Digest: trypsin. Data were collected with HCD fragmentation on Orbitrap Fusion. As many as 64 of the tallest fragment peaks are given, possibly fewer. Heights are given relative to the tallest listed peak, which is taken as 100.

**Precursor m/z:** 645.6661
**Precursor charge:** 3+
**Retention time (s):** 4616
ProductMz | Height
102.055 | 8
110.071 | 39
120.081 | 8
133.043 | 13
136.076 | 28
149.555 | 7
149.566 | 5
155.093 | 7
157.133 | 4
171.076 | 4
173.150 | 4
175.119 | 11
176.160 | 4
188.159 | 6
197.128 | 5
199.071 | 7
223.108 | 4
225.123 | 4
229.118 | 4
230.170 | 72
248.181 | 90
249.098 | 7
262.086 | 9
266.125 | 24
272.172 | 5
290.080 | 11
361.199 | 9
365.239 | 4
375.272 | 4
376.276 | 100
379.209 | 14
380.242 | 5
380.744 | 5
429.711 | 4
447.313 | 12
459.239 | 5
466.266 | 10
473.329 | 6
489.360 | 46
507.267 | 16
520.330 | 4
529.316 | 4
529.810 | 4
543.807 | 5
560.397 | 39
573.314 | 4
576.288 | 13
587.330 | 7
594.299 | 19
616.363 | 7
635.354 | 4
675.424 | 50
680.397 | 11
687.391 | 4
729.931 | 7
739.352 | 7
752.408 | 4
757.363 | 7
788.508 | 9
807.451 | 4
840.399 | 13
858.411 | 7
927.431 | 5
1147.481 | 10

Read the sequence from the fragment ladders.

The precursor's neutral mass is 1933.976 Da, given m/z 645.6661 and charge 3+.

y series, C-terminal end first, starting from the mass of water plus a proton (19.018):
y1 376.276: +357.258 = K(+229.16)
y2 489.360: +113.084 = L/I
y3 560.397: +71.037 = A
y4 675.424: +115.027 = D
y5 788.508: +113.084 = L/I
Mass difference, last y ion to MH+: 1146.48 = an unassigned stretch

From a start of one proton (1.007), the b ions read from the N-terminal end:
b2 266.125: +265.118 = a gap that could be H + Q
b3 379.209: +113.084 = L/I
b4 507.267: +128.058 = Q
b5 594.299: +87.032 = S
b6 757.363: +163.064 = Y
b7 858.411: +101.048 = T
b9 1147.481: +289.070 = a gap that could be C(+57.02) + E

From these steps alone: <265.118>LQSYT<289.070>LDALK(+229.16). Leu and Ile weigh the same, so both are written L.

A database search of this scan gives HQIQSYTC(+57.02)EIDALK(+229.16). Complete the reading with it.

HQ weighs 265.117, for the gap of 265.118.
C(+57.02)E weighs 289.073, for the gap of 289.070.
Whole peptide: calculated 1933.977 Da, measured 1933.976.

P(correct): 99%
Peak labels: 376.276 (y1), 489.360 (y2), 560.397 (y3), 675.424 (y4), 788.508 (y5), 266.125 (b2), 379.209 (b3), 507.267 (b4), 594.299 (b5), 757.363 (b6), 858.411 (b7), 429.711 (b7++), 1147.481 (b9), 249.098 (b2-NH3), 361.199 (b3-H2O), 576.288 (b5-H2O), 739.352 (b6-H2O), 840.399 (b7-H2O), 229.118 (int. ID), 262.086 (int. TC(+57.02)), 290.080 (int. C(+57.02)E), 102.055 (imm E), 110.071 (imm H), 133.043 (imm C(cam)), 136.076 (imm Y), 230.170 (whole tag)